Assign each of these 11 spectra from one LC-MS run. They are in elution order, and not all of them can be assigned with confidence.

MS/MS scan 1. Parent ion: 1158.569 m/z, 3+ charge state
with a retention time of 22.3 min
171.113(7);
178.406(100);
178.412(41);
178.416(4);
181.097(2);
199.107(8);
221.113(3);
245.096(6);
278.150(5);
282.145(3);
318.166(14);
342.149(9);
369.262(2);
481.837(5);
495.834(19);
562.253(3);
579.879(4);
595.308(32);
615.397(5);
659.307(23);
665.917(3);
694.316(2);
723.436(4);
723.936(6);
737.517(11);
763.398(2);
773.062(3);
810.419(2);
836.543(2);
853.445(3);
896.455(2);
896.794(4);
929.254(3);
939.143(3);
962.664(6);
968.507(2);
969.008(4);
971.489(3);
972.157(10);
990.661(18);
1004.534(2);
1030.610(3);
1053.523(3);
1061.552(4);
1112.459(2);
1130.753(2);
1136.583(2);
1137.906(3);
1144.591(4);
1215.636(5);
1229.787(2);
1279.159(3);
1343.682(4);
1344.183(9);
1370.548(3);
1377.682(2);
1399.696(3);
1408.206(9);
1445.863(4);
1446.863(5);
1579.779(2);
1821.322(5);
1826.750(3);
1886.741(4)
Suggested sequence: (tmtpro)-K(tmtpro)GPVPAATN(deam)GC(cam)TGDANGHLQEEPPM(ox)PTT at M+1 [0.90]
Theoretical neutral mass: 3471.6896 Da
Matched intensity: 37%
Residues whose order the peaks leave open: G2-V4, P5-A6, G10-D14, A15-E22, P24-M25
Assigned peaks:
- 595.308: y6-CH4SO
- 659.307: y6
- 495.834: b4²⁺
- 990.661: b4
- 318.166: y3
- 737.517: b1
- 342.149: internal-PPM(ox)
- 962.664: a4
- 723.936: b9²⁺ 13C
- 1446.863: b9 13C
- 615.397: b7²⁺
- 579.879: b6²⁺
- 723.436: b9²⁺
- 1445.863: b9
- 969.008: b14²⁺ 13C
- 221.113: y2
- 665.917: b8²⁺
- 562.253: y5
- 369.262: b1²⁺
- 1229.787: b7
- 968.507: b14²⁺

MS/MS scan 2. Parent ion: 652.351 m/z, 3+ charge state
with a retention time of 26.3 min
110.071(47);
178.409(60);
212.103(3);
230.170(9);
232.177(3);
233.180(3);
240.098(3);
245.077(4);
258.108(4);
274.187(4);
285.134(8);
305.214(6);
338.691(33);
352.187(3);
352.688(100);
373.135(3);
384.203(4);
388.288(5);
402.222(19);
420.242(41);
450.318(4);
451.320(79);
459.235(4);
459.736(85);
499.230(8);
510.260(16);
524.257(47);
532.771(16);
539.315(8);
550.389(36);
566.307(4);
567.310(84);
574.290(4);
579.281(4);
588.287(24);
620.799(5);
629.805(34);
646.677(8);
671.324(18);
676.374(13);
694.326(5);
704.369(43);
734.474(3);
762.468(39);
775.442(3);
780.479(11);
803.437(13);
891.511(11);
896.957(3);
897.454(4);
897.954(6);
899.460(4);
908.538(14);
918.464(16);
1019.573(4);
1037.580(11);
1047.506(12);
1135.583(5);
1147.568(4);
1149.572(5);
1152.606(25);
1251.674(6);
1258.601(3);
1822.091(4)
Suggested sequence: (tmtpro)-DFHVDEQTT(fo)VK(tmtpro) [0.75]; (tmtpro)-DFHVDEQT(fo)TVK(tmtpro) [0.15]
Assigned peaks under the best match:
- 352.688: b3²⁺
- 459.736: b5²⁺
- 567.310: b2
- 451.320: y1
- 110.071: Imm-H
- 524.257: b6²⁺
- 704.369: b3
- 420.242: b1
- 762.468: y4-H2O
- 550.389: y2
- 629.805: b8-H2O²⁺
- 1152.606: y7
- 588.287: b7²⁺
- 402.222: b4²⁺
- 918.464: b5
- 908.538: y5
- 676.374: a3
- 803.437: b4
- 1047.506: b6
- 780.479: y4
- 1037.580: y6
- 891.511: y5-NH3
- 539.315: a2
- 285.134: internal-FH
- 646.677: parent-NH3³⁺
- 499.230: internal-FHVD
- 305.214: tag ion
- 1251.674: y8
- 694.326: b9-H2O²⁺
- 1135.583: y7-NH3
- 245.077: internal-DE
- 1019.573: y6-H2O
- 579.281: b7-H2O²⁺
- 384.203: internal-FHV
- 258.108: internal-EQ
- 373.135: internal-DEQ
- 1258.601: b8-H2O
- 240.098: internal-EQ-H2O
- 775.442: a4

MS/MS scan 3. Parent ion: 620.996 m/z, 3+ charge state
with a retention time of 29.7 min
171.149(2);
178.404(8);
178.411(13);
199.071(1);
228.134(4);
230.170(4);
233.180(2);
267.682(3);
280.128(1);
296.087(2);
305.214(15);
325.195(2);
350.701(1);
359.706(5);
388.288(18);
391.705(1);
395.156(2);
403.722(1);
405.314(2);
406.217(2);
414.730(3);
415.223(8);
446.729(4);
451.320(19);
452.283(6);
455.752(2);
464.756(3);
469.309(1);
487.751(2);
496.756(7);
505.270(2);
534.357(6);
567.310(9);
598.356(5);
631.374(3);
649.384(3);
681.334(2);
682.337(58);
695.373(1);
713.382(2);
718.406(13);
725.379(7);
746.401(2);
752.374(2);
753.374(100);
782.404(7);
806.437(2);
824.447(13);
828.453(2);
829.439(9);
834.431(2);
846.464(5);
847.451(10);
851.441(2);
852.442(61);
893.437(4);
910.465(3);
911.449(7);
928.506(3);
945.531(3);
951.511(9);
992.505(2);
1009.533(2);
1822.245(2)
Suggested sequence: (tmtpro)-FDDAVVQS(-h2o)DM(ox)K(tmtpro) [0.80]; (tmtpro)-FDDAVVQSD(-h2o)M(ox)K(tmtpro) [0.10]
Assigned peaks under the best match:
- 753.374: b4
- 852.442: b5
- 682.337: b3
- 451.320: y1
- 305.214: tag ion
- 824.447: a5
- 718.406: y4-CH4SO
- 567.310: b2
- 951.511: b6
- 782.404: y4
- 496.756: y6-NH3²⁺
- 725.379: a4
- 452.283: b1
- 534.357: y2-CH4SO
- 846.464: y5-CH4SO
- 359.706: y4-CH4SO²⁺
- 598.356: y2
- 228.134: internal-VQ
- 446.729: y5-H2O²⁺
- 893.437: y5-NH3
- 945.531: y6-CH4SO
- 649.384: y3-CH4SO
- 910.465: y5
- 834.431: b5-H2O
- 713.382: y3
- 992.505: y6-NH3
- 1009.533: y6
- 505.270: y6²⁺
- 695.373: y3-H2O
- 391.705: y4²⁺

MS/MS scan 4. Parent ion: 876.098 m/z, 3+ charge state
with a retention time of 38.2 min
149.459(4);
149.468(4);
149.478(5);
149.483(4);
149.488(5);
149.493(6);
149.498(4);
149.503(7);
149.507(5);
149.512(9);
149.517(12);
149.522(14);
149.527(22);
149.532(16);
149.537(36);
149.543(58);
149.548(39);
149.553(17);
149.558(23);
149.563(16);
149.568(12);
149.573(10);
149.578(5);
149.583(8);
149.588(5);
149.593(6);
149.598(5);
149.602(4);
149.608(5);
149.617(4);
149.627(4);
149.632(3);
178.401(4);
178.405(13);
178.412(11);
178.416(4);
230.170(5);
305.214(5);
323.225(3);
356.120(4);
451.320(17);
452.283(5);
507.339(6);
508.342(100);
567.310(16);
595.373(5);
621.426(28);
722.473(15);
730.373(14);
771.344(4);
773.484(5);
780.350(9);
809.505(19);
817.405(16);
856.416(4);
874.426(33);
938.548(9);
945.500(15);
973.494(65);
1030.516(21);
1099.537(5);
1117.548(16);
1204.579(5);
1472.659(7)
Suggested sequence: (tmtpro)-FDYSGVGSSD(-h2o)GNSEESTLGK(tmtpro) [0.70]; (tmtpro)-FDYSGVGSSDGNS(-h2o)EESTLGK(tmtpro) [0.10]; (tmtpro)-FDYSGVGSS(-h2o)DGNSEESTLGK(tmtpro) [0.05]
Assigned peaks under the best match:
- 508.342: y2
- 973.494: b6
- 874.426: b5
- 621.426: y3
- 1030.516: b7
- 809.505: y5
- 451.320: y1
- 567.310: b2
- 817.405: b4
- 1117.548: b8
- 945.500: a6
- 722.473: y4
- 730.373: b3
- 938.548: y6
- 1472.659: b12
- 452.283: b1
- 1204.579: b9
- 1099.537: b8-H2O
- 305.214: tag ion
- 856.416: b5-H2O
- 356.120: internal-SD(-h2o)GN

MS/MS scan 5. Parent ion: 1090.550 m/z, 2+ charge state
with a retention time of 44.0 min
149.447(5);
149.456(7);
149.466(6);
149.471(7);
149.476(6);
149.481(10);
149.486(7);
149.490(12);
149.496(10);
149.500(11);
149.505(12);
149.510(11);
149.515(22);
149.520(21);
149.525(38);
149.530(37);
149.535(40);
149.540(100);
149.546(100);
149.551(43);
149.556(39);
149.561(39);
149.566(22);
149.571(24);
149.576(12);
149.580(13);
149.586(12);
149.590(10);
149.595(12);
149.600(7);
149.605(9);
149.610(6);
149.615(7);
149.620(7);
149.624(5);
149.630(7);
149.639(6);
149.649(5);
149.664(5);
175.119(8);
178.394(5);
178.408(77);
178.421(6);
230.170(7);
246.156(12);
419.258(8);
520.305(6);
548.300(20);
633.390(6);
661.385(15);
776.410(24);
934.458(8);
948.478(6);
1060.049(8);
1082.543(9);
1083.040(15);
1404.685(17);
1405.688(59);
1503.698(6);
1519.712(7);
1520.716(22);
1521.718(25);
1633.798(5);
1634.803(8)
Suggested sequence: (tmtpro)-NEIN(deam)GNWISASSINEAR [0.85]
Theoretical neutral mass: 2179.0830 Da
Matched intensity: 10%
Residues whose order the peaks leave open: G5-I8, S9-E15
Assigned peaks:
- 776.410: b4
- 548.300: b2
- 661.385: b3
- 246.156: y2
- 419.258: b1
- 934.458: y9
- 175.119: y1
- 1519.712: y14
- 633.390: a3
- 520.305: a2

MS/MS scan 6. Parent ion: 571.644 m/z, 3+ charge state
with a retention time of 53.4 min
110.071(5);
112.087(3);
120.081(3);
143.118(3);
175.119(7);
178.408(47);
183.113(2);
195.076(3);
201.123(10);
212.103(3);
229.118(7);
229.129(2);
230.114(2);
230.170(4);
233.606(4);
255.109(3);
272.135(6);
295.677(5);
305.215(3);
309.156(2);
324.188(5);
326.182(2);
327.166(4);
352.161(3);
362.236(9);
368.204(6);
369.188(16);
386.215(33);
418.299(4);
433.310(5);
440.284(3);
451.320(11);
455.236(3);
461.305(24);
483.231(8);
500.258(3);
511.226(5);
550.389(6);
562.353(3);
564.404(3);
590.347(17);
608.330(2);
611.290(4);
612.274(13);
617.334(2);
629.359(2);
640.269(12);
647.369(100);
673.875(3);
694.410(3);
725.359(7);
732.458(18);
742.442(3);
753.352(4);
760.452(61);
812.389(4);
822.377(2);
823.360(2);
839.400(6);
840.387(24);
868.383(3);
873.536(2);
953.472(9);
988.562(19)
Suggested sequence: (tmtpro)-GVEGLIDIENPN(-nh3)R [0.45]; (tmtpro)-GVEGLIDIEN(-nh3)PNR [0.20]
Assigned peaks under the best match:
- 647.369: b4
- 760.452: b5
- 840.387: y7
- 461.305: b2
- 988.562: b7
- 732.458: a5
- 590.347: b3
- 369.188: y3
- 612.274: y5
- 201.123: internal-VE-CO
- 362.236: b1
- 953.472: y8
- 483.231: y4
- 725.359: y6
- 175.119: y1
- 229.118: internal-VE
- 272.135: y2
- 433.310: a2
- 233.606: y4-NH3²⁺
- 352.161: y3-NH3
- 112.087: Imm-R-NH3
- 742.442: b5-H2O
- 212.103: internal-NP
- 255.109: y2-NH3
- 562.353: a3
- 305.215: tag ion
- 195.076: internal-PN(-nh3)
- 822.377: y7-H2O
- 873.536: b6
- 823.360: y7-NH3
- 629.359: b4-H2O

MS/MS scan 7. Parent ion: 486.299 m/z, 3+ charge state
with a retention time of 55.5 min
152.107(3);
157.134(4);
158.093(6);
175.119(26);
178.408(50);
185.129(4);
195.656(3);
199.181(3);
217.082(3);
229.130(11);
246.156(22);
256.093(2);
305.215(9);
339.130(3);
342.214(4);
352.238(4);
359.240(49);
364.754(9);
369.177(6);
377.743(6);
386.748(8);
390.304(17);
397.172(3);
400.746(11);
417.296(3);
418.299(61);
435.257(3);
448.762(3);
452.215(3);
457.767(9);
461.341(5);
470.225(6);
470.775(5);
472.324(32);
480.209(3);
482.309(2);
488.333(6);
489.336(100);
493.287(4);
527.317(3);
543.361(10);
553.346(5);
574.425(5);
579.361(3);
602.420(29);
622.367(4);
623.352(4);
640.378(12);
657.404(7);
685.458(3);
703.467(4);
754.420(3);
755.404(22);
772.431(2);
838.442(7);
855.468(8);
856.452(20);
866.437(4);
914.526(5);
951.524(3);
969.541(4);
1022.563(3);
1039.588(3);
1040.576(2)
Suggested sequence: (tmtpro)-IALT(-h2o)DNALIAR [0.55]; (tmtpro)-IALTD(-h2o)NALIAR [0.35]
Assigned peaks under the best match:
- 489.336: b2
- 418.299: b1
- 359.240: y3
- 472.324: y4
- 602.420: b3
- 175.119: y1
- 755.404: y7-NH3
- 246.156: y2
- 390.304: a1
- 640.378: y6-NH3
- 229.130: y2-NH3
- 543.361: y5
- 305.215: tag ion
- 855.468: y8
- 657.404: y6
- 838.442: y8-NH3
- 158.093: y1-NH3
- 574.425: a3
- 461.341: a2
- 914.526: b6
- 157.134: internal-AL-CO
- 342.214: y3-NH3
- 185.129: internal-AL
- 1022.563: y10-NH3
- 1039.588: y10
- 951.524: y9-NH3
- 754.420: y7-H2O
- 685.458: b4
- 772.431: y7

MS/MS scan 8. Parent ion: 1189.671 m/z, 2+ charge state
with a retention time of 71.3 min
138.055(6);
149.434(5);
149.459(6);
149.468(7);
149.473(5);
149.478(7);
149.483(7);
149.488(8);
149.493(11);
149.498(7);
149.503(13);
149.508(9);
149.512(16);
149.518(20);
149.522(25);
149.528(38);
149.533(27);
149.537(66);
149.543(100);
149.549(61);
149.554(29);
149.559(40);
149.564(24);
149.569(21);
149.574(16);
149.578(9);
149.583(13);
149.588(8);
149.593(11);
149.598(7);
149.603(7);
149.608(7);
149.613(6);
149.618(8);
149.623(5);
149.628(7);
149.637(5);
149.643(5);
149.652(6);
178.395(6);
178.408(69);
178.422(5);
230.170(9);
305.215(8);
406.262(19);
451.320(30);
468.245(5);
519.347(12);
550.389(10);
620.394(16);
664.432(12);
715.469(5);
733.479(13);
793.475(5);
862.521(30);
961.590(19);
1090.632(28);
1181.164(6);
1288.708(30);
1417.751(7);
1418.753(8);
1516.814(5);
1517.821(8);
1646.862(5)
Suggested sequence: (tmtpro)-TITLEVEPSDT(-h2o)IENVK(tmtpro) [0.35]; (tmtpro)-TITLEVEPSD(-h2o)TIENVK(tmtpro) [0.30]; (tmtpro)-TITLEVEPS(-h2o)DTIENVK(tmtpro) [0.25]
Assigned peaks under the best match:
- 451.320: y1
- 862.521: b5
- 1288.708: y9
- 1090.632: b7
- 406.262: b1
- 961.590: b6
- 620.394: b3
- 733.479: b4
- 664.432: y3
- 519.347: b2
- 550.389: y2
- 1418.753: y10 13C
- 1517.821: y11 13C
- 305.215: tag ion
- 1417.751: y10
- 1181.164: parent-NH3²⁺
- 1516.814: y11
- 793.475: y4
- 715.469: b4-H2O

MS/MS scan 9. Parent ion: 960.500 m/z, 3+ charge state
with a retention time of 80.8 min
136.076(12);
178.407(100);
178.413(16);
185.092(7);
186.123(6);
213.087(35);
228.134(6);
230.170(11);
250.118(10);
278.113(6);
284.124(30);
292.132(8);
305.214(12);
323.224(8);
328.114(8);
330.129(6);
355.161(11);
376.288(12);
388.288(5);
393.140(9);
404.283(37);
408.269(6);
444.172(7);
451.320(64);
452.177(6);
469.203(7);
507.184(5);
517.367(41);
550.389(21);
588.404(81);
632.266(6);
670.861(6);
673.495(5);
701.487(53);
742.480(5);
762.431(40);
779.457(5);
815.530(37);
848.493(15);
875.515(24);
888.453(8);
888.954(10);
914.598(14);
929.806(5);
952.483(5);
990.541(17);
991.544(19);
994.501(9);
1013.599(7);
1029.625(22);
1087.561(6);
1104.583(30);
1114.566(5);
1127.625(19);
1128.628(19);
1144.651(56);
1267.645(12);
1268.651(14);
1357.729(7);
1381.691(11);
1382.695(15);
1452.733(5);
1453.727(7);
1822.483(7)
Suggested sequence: (tmtpro)-VIAINVDDPDAANYNDIN(-nh3)DVK(tmtpro) [0.70]
Assigned peaks:
- 588.404: b3
- 451.320: y1
- 1144.651: b8
- 701.487: b4
- 517.367: b2
- 762.431: y4
- 815.530: b5
- 404.283: b1
- 213.087: internal-DP
- 284.124: internal-PDA
- 1104.583: y7
- 875.515: y5
- 1029.625: b7
- 550.389: y2
- 991.544: y6 13C
- 1128.628: b8-NH3 13C
- 1127.625: b8-NH3
- 990.541: y6
- 1382.695: y9 13C
- 914.598: b6
- 1268.651: y8 13C
- 1267.645: y8
- 305.214: tag ion
- 136.076: Imm-Y
- 376.288: a1
- 355.161: internal-PDAA
- 1381.691: y9
- 250.118: internal-NY-CO
- 393.140: internal-YND
- 328.114: internal-DDP
- 469.203: internal-PDAAN
- 1453.727: y10 13C
- 185.092: internal-DP-CO
- 444.172: internal-NVDD
- 228.134: internal-IN
- 632.266: internal-PDAANY
- 1087.561: y7-NH3
- 330.129: internal-VDD
- 278.113: internal-NY
- 1452.733: y10
- 673.495: a4
- 507.184: internal-NYND

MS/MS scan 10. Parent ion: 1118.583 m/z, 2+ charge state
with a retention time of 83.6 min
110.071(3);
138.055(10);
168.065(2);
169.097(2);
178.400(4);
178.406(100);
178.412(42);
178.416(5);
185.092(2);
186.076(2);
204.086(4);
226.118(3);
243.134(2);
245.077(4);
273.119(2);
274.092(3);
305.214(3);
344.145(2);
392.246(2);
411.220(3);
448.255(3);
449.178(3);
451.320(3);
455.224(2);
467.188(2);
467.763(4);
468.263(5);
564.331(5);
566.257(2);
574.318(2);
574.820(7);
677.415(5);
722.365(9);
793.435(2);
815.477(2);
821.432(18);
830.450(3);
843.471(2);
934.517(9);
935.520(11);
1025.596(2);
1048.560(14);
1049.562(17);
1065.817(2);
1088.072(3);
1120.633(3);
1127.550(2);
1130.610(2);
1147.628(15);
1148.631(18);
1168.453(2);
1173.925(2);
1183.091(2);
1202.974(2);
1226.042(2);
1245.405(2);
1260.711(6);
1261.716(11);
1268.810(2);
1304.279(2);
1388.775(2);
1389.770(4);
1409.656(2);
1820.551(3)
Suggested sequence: (tmtpro)-SSNEVLNVIQGNTTVDEL [0.90]
Theoretical neutral mass: 2235.1555 Da
Matched intensity: 31%
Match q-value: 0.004
Residues whose order the peaks leave open: S2-E4, G11-L18
Assigned peaks:
- 1148.631: b8 13C
- 821.432: b5
- 1049.562: b7 13C
- 1147.628: b8
- 1048.560: b7
- 935.520: b6 13C
- 722.365: b4
- 934.517: b6
- 1260.711: b9
- 305.214: tag ion
- 793.435: a5
- 1130.610: b8-NH3
- 1388.775: b10
- 392.246: b1
- 243.134: y2-H2O

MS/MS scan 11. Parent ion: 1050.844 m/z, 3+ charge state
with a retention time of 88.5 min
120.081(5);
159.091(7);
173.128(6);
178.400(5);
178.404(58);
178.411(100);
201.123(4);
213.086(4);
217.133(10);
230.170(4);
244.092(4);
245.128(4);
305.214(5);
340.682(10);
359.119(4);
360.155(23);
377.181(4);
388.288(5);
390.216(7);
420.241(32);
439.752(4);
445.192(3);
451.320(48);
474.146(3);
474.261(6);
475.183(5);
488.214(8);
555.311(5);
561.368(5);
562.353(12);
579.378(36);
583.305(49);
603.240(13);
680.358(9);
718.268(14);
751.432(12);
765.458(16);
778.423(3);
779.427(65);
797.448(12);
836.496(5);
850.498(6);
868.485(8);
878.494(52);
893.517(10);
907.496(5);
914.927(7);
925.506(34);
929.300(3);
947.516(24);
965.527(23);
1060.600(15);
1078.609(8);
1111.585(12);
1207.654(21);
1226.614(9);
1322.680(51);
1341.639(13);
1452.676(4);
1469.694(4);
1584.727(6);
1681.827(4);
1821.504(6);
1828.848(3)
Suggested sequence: (tmtpro)-DYPVVSIEDPFDQDDWGAW(diox)QK(tmtpro) [0.70]; (tmtpro)-DYPVVSIEDPFDQDDW(diox)GAWQK(tmtpro) [0.10]
Assigned peaks under the best match:
- 779.427: b4
- 878.494: b5
- 1322.680: b9
- 583.305: b2
- 451.320: y1
- 579.378: y2
- 925.506: y5
- 420.241: b1
- 947.516: b6-H2O
- 360.155: internal-DPF
- 965.527: b6
- 1207.654: b8
- 1060.600: b7-H2O
- 718.268: internal-PFDQDD
- 1341.639: y8
- 603.240: internal-PFDQD
- 1111.585: y6
- 562.353: y2-NH3
- 751.432: a4
- 797.448: y3
- 217.133: internal-PF-CO
- 1226.614: y7
- 680.358: b3
- 488.214: internal-PFDQ
- 868.485: y4
- 1078.609: b7
- 914.927: y12²⁺
- 159.091: Imm-W
- 173.128: internal-SI-CO
- 850.498: a5
- 1584.727: y10
- 555.311: a2
- 305.214: tag ion
- 475.183: internal-DPFD
- 120.081: Imm-F
- 561.368: y2-H2O
- 1469.694: y9
- 359.119: internal-DQD
- 245.128: internal-PF
- 201.123: internal-SI
- 1452.676: y9-NH3
- 1681.827: b12
- 244.092: internal-DQ
- 213.086: internal-DP
- 1828.848: y12
- 445.192: internal-SIED
- 474.146: internal-DQDD

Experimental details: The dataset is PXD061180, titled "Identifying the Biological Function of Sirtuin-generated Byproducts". The sample material stems from Homo sapiens. Protease: trypsin. Instrument: Orbitrap Fusion Lumos, HCD.